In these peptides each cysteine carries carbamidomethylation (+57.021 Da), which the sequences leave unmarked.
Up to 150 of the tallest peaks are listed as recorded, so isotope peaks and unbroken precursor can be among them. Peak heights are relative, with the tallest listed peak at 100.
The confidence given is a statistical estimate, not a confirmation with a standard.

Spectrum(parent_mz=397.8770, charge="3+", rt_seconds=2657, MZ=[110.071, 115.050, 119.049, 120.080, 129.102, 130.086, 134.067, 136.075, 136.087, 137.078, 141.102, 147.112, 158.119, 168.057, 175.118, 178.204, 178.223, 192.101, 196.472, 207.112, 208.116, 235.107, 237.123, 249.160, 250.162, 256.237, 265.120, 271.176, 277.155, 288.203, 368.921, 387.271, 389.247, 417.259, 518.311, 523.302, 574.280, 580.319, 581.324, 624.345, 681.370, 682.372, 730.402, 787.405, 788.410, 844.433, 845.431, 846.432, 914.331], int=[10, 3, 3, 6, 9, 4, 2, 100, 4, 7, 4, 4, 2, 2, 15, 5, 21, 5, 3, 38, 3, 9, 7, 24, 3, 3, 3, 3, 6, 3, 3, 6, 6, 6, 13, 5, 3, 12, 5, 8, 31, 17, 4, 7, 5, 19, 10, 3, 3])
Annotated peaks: {"175.118": "y1", "417.259": "y2", "580.319": "y3", "681.370": "y4", "844.433": "y5", "235.107": "b2", "207.112": "a2", "237.123": "internal YT-CO", "249.160": "internal YI-CO", "265.120": "internal YT", "277.155": "internal YI", "136.075": "immonium Y", "137.078": "immonium Y M+1", "208.116": "a2 M+1", "250.162": "internal YI-CO M+1", "581.324": "y3 M+1", "682.372": "y4 M+1", "845.431": "y5 M+1", "846.432": "y5 M+2"}
Best candidate: AYIYTYK(gg)R 99%
Chemical formula: C56H82N14O15; Calculated mass: 1190.6084 Da; Error: +0.6 ppm; Explained intensity: 67%; Bond coverage: 6 of 7; Protein match: Cell death-inducing p53-target protein 1 (CDIP1, Q9H305); Taxon: Homo sapiens; Neutral mass: 1190.609 Da

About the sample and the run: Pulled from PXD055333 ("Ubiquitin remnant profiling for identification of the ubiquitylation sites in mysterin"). The sample was prepared from Homo sapiens. Conditions of this sample: strain: HEK293T; material: cells; genotype: mysterin RING finger and ATPase mutant (H4014N/K2426A/K2775A) overexpression; extract: K-ε-GG ubiquitin remnant peptide enrichment. Protein digestion was performed with trypsin. Run on Orbitrap Fusion Lumos, fragmented with HCD.